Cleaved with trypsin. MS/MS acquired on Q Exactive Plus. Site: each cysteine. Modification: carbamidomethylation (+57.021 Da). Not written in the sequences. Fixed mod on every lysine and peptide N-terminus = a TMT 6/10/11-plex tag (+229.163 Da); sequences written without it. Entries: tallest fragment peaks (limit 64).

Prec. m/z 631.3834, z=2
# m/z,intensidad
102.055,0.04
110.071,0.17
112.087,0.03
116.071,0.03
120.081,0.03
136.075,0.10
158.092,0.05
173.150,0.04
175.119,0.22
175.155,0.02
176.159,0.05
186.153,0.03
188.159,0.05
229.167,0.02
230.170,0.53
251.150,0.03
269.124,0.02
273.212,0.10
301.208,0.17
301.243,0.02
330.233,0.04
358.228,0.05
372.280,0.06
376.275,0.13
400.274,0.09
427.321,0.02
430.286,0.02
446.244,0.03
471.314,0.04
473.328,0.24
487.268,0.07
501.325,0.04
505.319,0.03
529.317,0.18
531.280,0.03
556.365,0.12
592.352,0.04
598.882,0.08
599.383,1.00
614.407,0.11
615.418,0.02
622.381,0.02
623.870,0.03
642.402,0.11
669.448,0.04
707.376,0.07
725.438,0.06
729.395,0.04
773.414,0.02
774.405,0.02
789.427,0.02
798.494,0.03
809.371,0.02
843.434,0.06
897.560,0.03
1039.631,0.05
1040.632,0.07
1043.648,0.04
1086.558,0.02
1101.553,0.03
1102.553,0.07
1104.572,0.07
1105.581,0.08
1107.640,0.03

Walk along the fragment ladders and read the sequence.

The precursor ion at m/z 631.3834 carries charge 2+, so its neutral mass is 1260.752 Da.

b series, read from the N-terminus, beginning at a proton (1.007):
b1 301.208: +300.201 = A with the terminal +229.16
b2 400.274: +99.066 = V
b3 529.317: +129.043 = E
b4 642.402: +113.085 = L/I
b5 789.427: +147.025 = M(+15.99)
Going from the last b ion to the whole peptide (MH+ minus water): 454.32 = possibly K(+229.16) + P

Combined: AVELM(ox)[454.32 Da]. These steps give only the mass of each gap. Leu and Ile weigh the same, so both are written L.

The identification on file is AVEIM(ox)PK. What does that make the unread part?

454.32 Da is PK(tmt), whose residues add up to 454.311.
Its calculated mass is 1260.752 Da, and the precursor gives 1260.752.

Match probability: 99%
Assignments: imm. E = 102.055, tag ion = 230.170, a1 = 273.212, b1 = 301.208, a2 = 372.280, y1 = 376.275, b2 = 400.274, y2 = 473.328, a3 = 501.325, b3 = 529.317, y3-CH4SO = 556.365, p-CH4SO 2+ = 599.383, a4 = 614.407, p-H2O 2+ = 622.381, b4 = 642.402, y4-CH4SO = 669.448, b5-CH4SO = 725.438, b5 = 789.427, y5-CH4SO = 798.494, y6-CH4SO = 897.560